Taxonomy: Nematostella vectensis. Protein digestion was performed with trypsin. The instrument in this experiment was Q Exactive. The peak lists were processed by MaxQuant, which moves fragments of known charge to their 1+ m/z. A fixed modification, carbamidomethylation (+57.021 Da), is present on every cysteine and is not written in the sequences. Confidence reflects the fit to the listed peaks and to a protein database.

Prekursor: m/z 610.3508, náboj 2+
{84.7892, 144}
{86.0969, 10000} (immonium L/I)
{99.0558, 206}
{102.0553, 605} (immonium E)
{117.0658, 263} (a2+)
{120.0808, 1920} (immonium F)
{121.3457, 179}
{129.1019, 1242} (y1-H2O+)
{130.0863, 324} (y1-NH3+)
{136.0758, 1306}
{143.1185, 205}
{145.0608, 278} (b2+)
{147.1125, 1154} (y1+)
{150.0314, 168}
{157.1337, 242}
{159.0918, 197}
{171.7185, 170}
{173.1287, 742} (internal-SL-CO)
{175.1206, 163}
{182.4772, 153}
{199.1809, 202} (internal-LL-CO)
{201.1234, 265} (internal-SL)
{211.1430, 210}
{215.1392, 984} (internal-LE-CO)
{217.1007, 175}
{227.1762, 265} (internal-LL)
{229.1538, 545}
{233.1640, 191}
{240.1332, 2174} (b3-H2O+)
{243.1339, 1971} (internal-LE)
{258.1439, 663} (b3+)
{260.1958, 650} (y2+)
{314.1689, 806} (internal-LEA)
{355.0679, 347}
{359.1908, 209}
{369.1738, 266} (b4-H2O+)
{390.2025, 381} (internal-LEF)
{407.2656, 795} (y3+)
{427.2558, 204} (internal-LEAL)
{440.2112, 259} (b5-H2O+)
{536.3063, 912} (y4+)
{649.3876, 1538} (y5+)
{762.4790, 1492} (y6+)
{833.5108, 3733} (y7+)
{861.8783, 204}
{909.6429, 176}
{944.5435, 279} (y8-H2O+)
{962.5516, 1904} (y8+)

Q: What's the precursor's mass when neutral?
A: The neutral mass is 1218.687 Da, from (m/z − 1.00728) × 2.

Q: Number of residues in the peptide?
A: 11 residues in total.

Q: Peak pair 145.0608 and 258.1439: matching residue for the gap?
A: Spacing 113.0831 -> leucine or isoleucine (L/I), residue mass 113.0841.

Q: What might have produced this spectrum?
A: GSLEALLEFLK, firm